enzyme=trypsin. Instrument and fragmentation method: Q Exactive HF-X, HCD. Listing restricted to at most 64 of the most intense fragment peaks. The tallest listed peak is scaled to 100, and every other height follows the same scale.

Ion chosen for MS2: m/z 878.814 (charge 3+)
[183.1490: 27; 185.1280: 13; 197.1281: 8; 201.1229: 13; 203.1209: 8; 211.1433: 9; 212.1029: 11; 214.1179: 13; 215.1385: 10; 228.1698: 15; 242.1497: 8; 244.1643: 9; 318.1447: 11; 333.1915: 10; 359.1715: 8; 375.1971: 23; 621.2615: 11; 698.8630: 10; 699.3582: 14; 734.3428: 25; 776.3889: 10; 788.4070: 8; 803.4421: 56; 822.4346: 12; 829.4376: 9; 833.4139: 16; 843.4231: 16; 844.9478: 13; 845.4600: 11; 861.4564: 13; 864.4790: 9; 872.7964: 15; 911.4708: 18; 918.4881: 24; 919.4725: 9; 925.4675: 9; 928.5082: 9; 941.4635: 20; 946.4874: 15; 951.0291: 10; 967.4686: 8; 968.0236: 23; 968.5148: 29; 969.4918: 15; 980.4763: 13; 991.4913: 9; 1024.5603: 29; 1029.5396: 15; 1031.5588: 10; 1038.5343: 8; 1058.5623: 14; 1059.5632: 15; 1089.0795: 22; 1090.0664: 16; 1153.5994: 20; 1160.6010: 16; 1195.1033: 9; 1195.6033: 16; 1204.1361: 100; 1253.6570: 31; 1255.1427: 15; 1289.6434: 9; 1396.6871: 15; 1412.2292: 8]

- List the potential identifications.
  KVTEELLTDNRYLLLVLMDAER
Posterior probability: 99%

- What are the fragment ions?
  y20++ (1204.1361); y13++ (803.4421); y21++ (1253.6570); y17++ (1024.5603); y6 (734.3428); y3 (375.1971); y16++ (968.0236); y18++ (1089.0795); y19++ (1153.5994); y15++ (911.4708); y20-NH3++ (1195.6033); y7 (833.4139); b9 (1029.5396); b2 (228.1698); y9 (1059.5632); p-H2O+++ (872.7964); y8 (946.4874); internal-VT (201.1229); b14++ (844.9478); y5 (621.2615); internal-LT (215.1385); b16++ (951.0291); y20-H2O++ (1195.1033); b2-NH3 (211.1433); y6-NH3++ (359.1715); internal-LT-H2O (197.1281); b13++ (788.4070)

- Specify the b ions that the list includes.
  b2, b9, b13, b14 and b16.